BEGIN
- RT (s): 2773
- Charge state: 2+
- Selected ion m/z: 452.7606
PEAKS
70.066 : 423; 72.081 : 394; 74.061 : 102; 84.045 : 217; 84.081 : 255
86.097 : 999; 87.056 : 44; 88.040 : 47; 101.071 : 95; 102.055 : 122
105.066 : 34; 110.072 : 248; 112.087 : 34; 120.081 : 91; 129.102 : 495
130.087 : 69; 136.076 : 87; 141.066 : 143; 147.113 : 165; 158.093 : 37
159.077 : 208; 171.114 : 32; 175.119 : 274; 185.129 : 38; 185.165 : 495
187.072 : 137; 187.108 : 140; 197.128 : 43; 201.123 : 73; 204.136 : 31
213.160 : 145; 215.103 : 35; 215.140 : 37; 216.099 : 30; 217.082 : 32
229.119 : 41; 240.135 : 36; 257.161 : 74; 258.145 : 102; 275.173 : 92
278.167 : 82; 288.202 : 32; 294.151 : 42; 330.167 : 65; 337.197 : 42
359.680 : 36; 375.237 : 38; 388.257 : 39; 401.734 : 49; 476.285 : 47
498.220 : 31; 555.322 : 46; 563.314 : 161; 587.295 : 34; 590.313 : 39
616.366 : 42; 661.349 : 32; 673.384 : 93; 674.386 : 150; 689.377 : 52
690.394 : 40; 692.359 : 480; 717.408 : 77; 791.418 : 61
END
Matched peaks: 175.119 y1 +R; 288.202 y2 +L; 375.237 y3 +S; 476.285 y4 +T; 563.314 y5 +S; 692.359 y6 +E; 791.418 y7 +V; 213.160 b2 +LV; 158.093 y1-17; 185.165 a2; 72.081 imm V; 74.061 imm T; 84.045 imm E-18; 86.097 imm L/I; 102.055 imm E; 112.087 imm R-17
Leading candidate: LVESTSLR [99%]
Chemical formula: C38H69N11O14; Precursor mass error: +4.5 ppm; Intensity explained: 45%; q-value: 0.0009; From protein: DNA mismatch repair protein Mlh1 (MLH1, P40692); Measured neutral mass: 903.507 Da; Order taken from the database: none

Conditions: The sample was prepared from Homo sapiens. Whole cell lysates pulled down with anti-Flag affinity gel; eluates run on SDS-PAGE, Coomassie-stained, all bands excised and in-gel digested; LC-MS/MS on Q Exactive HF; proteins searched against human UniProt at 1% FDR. Digestion of the proteins employed trypsin. Data were collected with HCD fragmentation on Q Exactive HF.